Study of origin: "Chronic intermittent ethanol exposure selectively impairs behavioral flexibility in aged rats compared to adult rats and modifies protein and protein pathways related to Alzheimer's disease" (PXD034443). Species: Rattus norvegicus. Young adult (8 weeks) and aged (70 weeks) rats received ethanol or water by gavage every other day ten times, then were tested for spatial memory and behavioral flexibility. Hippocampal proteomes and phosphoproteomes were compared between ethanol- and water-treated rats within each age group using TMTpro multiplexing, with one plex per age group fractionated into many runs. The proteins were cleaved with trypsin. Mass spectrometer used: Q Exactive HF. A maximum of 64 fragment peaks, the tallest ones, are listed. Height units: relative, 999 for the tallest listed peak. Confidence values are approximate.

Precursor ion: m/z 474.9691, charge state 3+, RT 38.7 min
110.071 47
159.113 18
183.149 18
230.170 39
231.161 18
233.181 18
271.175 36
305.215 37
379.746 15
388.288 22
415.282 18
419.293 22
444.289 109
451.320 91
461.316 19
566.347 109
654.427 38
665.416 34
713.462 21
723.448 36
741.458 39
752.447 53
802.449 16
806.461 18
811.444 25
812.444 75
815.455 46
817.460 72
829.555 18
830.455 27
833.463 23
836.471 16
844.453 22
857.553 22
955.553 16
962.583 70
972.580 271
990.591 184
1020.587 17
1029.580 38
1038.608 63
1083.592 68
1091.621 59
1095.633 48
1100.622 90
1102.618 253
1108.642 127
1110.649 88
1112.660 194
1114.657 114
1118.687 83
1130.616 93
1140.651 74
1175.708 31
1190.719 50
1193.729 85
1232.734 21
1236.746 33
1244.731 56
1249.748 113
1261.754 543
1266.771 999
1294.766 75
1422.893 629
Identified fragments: 451.320 [y1 +K[+304.2071]], 566.347 [y2 +D], 665.416 [y3 +V], 752.447 [y4 +S], 962.583 [y6 +PL], 461.316 [b1 +[+304.2071]-R], 231.161 [b1++], 379.746 [b4++ +PLS], 857.553 [b5 +V], 972.580 [b6 +D], 271.175 [b2-NH3++], 654.427 [b3-NH3], 741.458 [b4-NH3], 955.553 [b6-NH3], 829.555 [a5], 1422.893 [prec], 305.215 [cleaved tag]
Peptide call: [+304.2071]-RPLSVDK[+304.2071]
Assignment confidence: probable
PTMs: a TMTpro tag on the N-terminus and a TMTpro tag on K7 | Chemical formula: C51[13C]14H113N13[15N]4O17 | Calculated monoisotopic mass: 1421.8851 Da | Mass error: +0.2 ppm | Matched intensity: 26% | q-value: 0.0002 | From protein: CREB-regulated transcription coactivator 1 (Crtc1, Q157S1) | Location: 117-123 | Species: Rattus norvegicus | Residues whose order the peaks leave open: P2-L3